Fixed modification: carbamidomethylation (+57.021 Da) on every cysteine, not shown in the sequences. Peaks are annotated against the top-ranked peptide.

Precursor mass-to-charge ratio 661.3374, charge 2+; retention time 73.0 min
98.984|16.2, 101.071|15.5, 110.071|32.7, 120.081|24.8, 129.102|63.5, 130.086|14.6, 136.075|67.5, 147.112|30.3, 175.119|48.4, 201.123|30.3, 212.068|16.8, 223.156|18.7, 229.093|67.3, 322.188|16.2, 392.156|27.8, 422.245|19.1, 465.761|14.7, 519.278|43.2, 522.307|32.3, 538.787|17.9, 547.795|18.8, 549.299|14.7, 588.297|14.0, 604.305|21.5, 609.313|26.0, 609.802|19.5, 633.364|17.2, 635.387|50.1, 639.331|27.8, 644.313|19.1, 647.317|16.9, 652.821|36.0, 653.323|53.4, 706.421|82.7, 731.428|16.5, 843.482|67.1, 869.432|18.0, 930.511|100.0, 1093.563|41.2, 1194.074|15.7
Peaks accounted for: {"110.071": "imm(H)", "120.081": "imm(F)", "136.075": "imm(Y)", "175.119": "y1", "201.123": "int. LS", "212.068": "b2-NH3", "229.093": "b2", "322.188": "y2", "392.156": "b3", "422.245": "y7++", "465.761": "y8++", "522.307": "y4", "635.387": "y5", "652.821": "precursor-NH3++", "653.323": "precursor-NH3++ iso1", "706.421": "y6", "843.482": "y7", "930.511": "y8"}
Candidates, best first:
- NNYSHALSLFR | 99%
PTMs: none | Theoretical neutral mass: 1320.6575 Da | Backbone bonds with an ion: 8 of 10 | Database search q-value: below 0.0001 | Taxon: Bacillus atrophaeus

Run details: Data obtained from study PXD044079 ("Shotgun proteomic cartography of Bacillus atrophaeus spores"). Biological source: Bacillus atrophaeus ATCC 9372. Conditions of this sample: strain: ATCC 9372; material: spores; extract: SDS-PAGE single band, trypsin digest. Peptides were produced with trypsin as the protease. MS instrument: Q Exactive HF.